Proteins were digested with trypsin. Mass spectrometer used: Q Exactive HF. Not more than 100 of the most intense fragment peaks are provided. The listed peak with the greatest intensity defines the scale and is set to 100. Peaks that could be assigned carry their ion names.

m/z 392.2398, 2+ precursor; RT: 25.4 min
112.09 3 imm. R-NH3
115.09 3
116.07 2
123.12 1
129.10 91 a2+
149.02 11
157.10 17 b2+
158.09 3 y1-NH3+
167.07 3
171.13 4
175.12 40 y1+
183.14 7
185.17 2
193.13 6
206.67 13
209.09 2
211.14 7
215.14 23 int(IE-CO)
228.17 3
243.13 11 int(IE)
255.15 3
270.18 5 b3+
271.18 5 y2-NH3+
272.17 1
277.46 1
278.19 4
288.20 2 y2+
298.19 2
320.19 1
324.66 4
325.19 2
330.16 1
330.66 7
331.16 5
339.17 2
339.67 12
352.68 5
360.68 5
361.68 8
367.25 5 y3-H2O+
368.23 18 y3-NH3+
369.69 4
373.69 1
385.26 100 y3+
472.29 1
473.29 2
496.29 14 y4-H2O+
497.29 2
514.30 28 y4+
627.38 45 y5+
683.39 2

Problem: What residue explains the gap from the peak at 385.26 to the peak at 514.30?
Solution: A difference of 129.04 is observed; it matches glutamate (E), residue mass 129.04.

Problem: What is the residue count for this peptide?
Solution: Peptide length = 7 residues.

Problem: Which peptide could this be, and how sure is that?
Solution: GVIEPLR - 0.99

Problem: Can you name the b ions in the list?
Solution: b2 and b3.

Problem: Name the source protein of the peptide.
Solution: Thermosome subunit (PFDSM3638_09940, A0A5C0XS07), residues 493 to 499.

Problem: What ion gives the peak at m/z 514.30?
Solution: The ion observed at m/z 514.30 is y4+. It represents the last 4 residues (EPLR), charge 1+.